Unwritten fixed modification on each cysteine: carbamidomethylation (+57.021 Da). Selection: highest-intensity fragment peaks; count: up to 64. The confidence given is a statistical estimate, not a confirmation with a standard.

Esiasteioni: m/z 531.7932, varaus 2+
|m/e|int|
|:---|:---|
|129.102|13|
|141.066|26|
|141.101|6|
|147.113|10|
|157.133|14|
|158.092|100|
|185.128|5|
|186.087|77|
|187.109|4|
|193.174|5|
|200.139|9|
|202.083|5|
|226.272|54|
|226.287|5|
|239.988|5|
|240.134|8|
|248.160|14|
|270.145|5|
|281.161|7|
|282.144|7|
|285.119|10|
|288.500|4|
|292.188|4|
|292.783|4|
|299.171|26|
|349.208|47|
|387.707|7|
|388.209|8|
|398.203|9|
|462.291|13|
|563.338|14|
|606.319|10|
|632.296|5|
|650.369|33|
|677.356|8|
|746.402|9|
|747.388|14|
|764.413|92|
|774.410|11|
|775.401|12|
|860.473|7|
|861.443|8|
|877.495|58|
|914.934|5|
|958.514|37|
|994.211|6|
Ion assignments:
158.092  a2
764.413  y7
186.087  b2
877.495  y8
349.208  y3
650.369  y6
299.171  b3
248.160  y2
157.133  int AL-CO
747.388  y7-NH3
563.338  y5
462.291  y4
129.102  y1-H2O
147.113  y1
746.402  y7-H2O
860.473  y8-NH3
281.161  b3-H2O
282.144  b3-NH3
202.083  int NS
185.128  int AL
Top hit: NALNSTITTK
P(correct): 99%
PTMs: none | Theoretical neutral mass: 1061.5717 Da | Explained intensity: 67% | Cleavages seen: 8 of 9 | Source protein: DNA-directed RNA polymerase subunit (rpoC1, A0A218N8D6) | Measured neutral mass: 1061.572 Da | Order not shown by the fragments: N1-A2

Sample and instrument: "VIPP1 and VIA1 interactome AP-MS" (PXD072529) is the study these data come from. The study covers Synechocystis sp. PCC 6803 and Chlamydomonas reinhardtii. Recorded for this sample: extract: co-immunoprecipitation eluate, in-gel trypsin digest. Enzyme: trypsin. Fragmentation | HCD.